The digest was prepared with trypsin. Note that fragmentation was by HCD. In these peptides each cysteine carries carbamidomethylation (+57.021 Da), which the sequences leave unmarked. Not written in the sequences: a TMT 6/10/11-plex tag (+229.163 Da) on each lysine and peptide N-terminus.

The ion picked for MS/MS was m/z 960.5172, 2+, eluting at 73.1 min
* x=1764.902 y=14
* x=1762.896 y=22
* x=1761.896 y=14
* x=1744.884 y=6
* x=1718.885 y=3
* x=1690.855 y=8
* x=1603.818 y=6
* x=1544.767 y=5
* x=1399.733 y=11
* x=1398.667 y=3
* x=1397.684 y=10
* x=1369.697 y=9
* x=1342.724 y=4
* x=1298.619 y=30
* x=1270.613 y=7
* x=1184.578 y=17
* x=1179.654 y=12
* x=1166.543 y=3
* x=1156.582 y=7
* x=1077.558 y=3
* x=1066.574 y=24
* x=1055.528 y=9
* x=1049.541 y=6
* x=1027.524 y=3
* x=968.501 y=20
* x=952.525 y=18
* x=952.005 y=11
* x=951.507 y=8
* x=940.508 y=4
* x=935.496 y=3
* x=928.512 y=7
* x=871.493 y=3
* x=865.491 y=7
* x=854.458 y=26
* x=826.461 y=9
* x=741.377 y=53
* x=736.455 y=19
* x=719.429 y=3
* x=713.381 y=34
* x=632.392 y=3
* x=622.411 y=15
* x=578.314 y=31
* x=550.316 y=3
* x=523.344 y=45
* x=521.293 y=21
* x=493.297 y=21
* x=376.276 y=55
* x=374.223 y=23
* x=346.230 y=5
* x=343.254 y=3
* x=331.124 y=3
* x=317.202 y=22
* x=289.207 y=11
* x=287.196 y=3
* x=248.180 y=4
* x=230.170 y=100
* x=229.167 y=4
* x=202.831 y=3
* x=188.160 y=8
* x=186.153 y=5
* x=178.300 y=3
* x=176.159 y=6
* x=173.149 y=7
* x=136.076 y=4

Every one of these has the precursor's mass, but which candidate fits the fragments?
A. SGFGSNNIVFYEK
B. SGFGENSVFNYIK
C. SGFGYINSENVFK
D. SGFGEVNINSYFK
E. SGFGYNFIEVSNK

C, SGFGYINSENVFK.

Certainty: high, 99%
Ions assigned: Y immonium at 136.076; intact tag at 230.170; a1 at 289.207; b1 at 317.202; int NSE at 331.124; a2 at 346.230; b2 at 374.223; y1 at 376.276; a3 at 493.297; b3 at 521.293; y2 at 523.344; a4 at 550.316; b4 at 578.314; y3 at 622.411; a5 at 713.381; y4-NH3 at 719.429; y4 at 736.455; b5 at 741.377; a6 at 826.461; b6 at 854.458; y5 at 865.491; y6-NH3 at 935.496; a7 at 940.508; prec-H2O(2+) at 951.507; prec-NH3(2+) at 952.005; y6 at 952.525; b7 at 968.501; y7-NH3 at 1049.541; b8 at 1055.528; y7 at 1066.574; a9 at 1156.582; y8 at 1179.654; b9 at 1184.578; b10 at 1298.619; y9 at 1342.724; a11 at 1369.697; b11 at 1397.684; y10 at 1399.733; b12 at 1544.767; y12 at 1603.818